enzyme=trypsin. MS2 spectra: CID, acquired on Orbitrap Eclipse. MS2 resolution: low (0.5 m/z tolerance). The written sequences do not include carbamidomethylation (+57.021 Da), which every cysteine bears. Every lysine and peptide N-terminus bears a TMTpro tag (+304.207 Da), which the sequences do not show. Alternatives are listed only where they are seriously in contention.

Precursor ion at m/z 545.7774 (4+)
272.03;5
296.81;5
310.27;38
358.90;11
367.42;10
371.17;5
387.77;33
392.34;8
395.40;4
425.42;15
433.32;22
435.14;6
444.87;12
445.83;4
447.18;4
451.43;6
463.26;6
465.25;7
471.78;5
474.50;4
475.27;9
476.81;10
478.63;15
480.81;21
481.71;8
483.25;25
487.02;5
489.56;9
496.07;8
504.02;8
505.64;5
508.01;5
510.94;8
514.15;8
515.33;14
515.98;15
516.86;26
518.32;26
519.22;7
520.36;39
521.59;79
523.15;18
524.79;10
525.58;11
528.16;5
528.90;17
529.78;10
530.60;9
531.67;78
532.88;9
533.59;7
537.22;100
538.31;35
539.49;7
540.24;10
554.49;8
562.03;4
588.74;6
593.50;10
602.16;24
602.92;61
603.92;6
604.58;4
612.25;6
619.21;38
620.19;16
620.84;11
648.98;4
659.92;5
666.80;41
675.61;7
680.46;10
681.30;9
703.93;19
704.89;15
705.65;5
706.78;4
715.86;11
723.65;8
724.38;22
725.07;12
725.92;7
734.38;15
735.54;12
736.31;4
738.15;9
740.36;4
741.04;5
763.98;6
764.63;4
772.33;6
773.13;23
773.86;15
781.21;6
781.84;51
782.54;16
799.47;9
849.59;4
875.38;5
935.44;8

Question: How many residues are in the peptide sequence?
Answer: The peptide has 14 residues.

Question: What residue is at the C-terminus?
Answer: That is lysine (K).

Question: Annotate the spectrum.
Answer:
mz,ion
387.77,y4++
392.34,b1
433.32,y1-H2O
451.43,y1
463.26,b2
489.56,b7++
520.36,b3
521.59,y10+++
619.21,b4
620.19,b4 isotope
666.80,y8++
703.93,b10++
734.38,b5
781.84,y10++

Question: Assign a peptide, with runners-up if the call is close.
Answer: SAGVDDQENWHEGK
Est. probability: 0.99
Alternative assignments: none in contention

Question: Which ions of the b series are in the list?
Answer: b1, b2, b3, b4, b5, b7 and b10.

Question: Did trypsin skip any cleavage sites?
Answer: No missed cleavages.

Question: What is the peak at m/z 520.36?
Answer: At m/z 520.36: b3, corresponding to the first 3 residues (SAG), charge 1+.